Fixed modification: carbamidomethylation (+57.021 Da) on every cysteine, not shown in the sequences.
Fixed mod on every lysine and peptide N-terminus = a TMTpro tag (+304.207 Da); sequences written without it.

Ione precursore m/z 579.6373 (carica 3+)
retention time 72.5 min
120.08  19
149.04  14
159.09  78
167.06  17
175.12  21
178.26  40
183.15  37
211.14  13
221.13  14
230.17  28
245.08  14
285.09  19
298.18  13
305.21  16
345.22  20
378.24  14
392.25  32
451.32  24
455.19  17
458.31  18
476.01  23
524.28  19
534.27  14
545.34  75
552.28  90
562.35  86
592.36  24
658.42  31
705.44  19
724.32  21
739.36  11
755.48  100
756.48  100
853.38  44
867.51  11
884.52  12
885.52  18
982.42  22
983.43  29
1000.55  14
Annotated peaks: y1+ +R 175.12, y3+ +AV 345.22, y4+ +I 458.31, y5+ +S 545.34, y6+ +L 658.42, y7+ +P 755.48, y7++ 378.24, y8+ +E 884.52, b1+ +S 392.25, b2+ +C 552.28, b4+ +WD 853.38, b5+ +E 982.42, b2-H2O+ 534.27, a2+ 524.28, int PL-CO 183.15, int PL 211.14, int DE 245.08, int PLS 298.18, imm. W 159.09, tag ion 305.21
Proposed peptides:
* SCWDEPLSIAVR, 0.99
Theoretical neutral mass: 1735.8888 Da
Precursor error: +0.7 ppm
Cleavages seen: 9 of 11
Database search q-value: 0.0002

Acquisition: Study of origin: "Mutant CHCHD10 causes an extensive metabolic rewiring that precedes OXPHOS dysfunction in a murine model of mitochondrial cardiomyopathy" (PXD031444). Sample source (organism): Mus musculus. Experimental condition: material: heart. Peptides were generated by digestion with trypsin. Fragmentation was carried out by HCD, with Orbitrap Fusion Lumos as the instrument.